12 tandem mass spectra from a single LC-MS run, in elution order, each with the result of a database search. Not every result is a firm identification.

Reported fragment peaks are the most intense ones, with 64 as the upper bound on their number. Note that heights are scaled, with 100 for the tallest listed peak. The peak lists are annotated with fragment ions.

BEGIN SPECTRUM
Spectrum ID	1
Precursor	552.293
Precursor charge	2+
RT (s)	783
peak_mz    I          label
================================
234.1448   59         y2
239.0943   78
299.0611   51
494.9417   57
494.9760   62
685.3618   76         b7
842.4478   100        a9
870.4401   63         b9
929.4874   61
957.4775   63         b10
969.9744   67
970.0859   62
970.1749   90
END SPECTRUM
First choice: LRDGSGVNASK (0.80)
Precursor neutral mass: 1102.571 Da

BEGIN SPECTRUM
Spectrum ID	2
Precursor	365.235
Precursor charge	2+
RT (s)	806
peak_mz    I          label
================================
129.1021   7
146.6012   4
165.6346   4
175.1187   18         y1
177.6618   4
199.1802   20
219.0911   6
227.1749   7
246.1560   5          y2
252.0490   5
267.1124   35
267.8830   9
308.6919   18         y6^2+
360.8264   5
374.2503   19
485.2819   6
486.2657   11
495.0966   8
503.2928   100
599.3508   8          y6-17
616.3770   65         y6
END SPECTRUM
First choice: ISGLLAR (0.55)
Precursor neutral mass: 728.455 Da

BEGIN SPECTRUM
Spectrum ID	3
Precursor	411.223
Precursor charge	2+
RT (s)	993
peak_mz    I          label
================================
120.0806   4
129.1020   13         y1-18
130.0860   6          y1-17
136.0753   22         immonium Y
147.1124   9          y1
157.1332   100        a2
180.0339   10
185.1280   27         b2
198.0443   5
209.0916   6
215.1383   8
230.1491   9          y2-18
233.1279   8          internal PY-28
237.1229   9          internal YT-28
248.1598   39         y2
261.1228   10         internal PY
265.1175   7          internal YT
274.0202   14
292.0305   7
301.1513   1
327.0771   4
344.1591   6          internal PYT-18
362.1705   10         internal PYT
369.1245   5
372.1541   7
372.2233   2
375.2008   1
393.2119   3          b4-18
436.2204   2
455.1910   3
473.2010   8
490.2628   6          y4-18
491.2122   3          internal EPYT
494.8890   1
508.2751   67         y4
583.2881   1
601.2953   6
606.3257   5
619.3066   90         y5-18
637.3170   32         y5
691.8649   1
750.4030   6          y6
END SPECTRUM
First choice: AIEPYTK (0.90)
Precursor neutral mass: 820.431 Da

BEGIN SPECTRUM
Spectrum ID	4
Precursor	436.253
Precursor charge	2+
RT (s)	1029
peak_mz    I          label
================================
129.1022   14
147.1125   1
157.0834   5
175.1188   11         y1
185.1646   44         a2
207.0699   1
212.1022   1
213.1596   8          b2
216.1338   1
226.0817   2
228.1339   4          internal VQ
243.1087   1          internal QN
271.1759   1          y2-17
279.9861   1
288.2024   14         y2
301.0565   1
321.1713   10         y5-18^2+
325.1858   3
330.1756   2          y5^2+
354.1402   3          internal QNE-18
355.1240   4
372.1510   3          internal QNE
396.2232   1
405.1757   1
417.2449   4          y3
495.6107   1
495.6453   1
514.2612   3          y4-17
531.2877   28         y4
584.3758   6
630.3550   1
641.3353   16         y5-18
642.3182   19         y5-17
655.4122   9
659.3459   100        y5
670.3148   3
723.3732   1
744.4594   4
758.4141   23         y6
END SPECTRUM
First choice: LVQNELR (0.98)
Precursor neutral mass: 870.491 Da

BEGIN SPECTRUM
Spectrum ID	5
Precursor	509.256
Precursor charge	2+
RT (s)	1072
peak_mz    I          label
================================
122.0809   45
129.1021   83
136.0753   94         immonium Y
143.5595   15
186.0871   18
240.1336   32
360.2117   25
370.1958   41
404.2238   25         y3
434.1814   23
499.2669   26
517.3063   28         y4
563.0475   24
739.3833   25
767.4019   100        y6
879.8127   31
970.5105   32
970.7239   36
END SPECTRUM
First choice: YSSYIQTR (0.60)
Precursor neutral mass: 1016.497 Da

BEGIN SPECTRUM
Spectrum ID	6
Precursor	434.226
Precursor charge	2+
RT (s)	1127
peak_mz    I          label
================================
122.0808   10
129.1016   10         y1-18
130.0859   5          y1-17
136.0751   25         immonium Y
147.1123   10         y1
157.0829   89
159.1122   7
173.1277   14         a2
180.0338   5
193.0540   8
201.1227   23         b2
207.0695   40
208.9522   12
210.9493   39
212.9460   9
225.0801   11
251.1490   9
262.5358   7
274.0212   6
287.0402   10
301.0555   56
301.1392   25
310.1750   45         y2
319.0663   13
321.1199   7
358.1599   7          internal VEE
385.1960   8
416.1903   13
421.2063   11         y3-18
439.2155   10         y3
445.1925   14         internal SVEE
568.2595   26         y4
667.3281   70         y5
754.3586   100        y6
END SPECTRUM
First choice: LSVEEYK (0.98)
Precursor neutral mass: 866.437 Da

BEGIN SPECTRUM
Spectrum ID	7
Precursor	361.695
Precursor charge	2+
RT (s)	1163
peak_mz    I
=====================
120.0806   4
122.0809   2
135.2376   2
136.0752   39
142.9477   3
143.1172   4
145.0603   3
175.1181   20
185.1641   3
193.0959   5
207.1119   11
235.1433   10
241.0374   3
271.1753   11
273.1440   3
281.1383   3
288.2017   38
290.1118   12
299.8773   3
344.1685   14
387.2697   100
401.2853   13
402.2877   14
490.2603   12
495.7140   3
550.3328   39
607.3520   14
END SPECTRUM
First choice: unknown
Precursor neutral mass: 721.375 Da

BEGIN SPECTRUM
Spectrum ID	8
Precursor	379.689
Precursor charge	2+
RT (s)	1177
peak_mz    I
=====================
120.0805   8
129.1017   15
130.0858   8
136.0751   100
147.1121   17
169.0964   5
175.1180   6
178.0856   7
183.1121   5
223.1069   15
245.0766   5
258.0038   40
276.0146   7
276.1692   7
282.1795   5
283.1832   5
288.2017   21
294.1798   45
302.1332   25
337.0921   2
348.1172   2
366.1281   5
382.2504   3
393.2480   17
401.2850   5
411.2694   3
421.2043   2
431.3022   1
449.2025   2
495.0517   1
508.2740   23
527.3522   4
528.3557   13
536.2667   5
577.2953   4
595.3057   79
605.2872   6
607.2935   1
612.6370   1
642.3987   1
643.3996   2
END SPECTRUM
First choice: no peptide assigned
Precursor neutral mass: 757.363 Da

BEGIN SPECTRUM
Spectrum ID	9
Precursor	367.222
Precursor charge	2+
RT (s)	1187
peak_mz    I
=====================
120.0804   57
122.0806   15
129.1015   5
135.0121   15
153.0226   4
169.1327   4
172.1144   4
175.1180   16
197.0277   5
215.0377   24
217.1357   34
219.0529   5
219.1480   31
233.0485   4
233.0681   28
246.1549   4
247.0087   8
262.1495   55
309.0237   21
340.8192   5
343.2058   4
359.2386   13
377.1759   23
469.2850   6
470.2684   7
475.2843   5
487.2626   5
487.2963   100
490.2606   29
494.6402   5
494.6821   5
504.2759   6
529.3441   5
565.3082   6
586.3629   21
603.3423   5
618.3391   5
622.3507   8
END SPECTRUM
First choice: unidentified
Precursor neutral mass: 732.429 Da

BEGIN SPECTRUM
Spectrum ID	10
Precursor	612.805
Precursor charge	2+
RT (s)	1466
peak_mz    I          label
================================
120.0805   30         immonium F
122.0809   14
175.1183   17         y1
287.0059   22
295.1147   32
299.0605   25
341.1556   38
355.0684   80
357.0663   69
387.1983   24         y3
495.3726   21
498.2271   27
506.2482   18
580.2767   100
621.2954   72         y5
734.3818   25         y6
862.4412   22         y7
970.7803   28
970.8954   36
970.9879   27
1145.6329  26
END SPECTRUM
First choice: QSFQLAYPDR (0.95)
Precursor neutral mass: 1223.595 Da

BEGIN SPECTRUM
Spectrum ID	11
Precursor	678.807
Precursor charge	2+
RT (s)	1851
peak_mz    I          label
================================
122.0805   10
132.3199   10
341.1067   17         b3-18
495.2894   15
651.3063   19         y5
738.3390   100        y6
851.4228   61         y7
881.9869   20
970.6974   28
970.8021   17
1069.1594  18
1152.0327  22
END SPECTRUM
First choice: ENDFLSAFEER (0.90)
Precursor neutral mass: 1355.599 Da

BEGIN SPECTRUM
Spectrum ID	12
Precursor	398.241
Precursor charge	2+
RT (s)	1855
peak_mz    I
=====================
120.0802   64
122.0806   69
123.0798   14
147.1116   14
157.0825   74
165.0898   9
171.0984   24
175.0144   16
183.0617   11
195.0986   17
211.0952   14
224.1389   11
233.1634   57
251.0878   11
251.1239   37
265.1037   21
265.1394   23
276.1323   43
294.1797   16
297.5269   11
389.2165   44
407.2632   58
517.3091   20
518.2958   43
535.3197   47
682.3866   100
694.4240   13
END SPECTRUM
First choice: unidentified
Precursor neutral mass: 794.467 Da

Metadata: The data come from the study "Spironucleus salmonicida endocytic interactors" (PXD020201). The sample material stems from Spironucleus salmonicida. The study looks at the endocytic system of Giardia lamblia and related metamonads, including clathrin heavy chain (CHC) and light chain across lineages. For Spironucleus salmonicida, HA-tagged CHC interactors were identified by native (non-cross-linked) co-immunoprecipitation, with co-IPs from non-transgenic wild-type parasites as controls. The sample: extract: native anti-HA co-immunoprecipitation eluate. The peptides result from digestion with trypsin. The mass spectrometer used for acquisition was Orbitrap Fusion Lumos.